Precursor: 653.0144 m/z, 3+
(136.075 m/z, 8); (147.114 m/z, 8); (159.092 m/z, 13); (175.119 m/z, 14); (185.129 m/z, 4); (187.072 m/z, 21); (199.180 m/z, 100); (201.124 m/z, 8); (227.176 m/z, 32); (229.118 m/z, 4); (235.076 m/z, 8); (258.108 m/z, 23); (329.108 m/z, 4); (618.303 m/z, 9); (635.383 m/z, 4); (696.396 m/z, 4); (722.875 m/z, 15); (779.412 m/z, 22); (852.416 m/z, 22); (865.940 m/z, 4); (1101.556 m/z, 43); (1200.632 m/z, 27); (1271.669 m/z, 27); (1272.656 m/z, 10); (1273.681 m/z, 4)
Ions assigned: 147.11 y1; 185.13 internal LA; 199.18 a2; 201.12 y2-17; 227.18 b2; 229.12 internal VE; 865.94 y16(2+); 1101.56 y9; 1200.63 y10; 1271.67 y11
Best candidate: LLSDGSLAVEEFHLDLAK, 0.90
Error: +0.5 ppm | Intensity explained: 59% | Protein match: Single-stranded-DNA-specific exonuclease RecJ (recJ, Q88MU1) | Observed mass: 1956.021 Da | Order not shown by the fragments: S3-L7, E10-A17

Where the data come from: Organism: Pseudomonas putida KT2440. Digestion: trypsin. The instrument in this experiment was LTQ Orbitrap XL.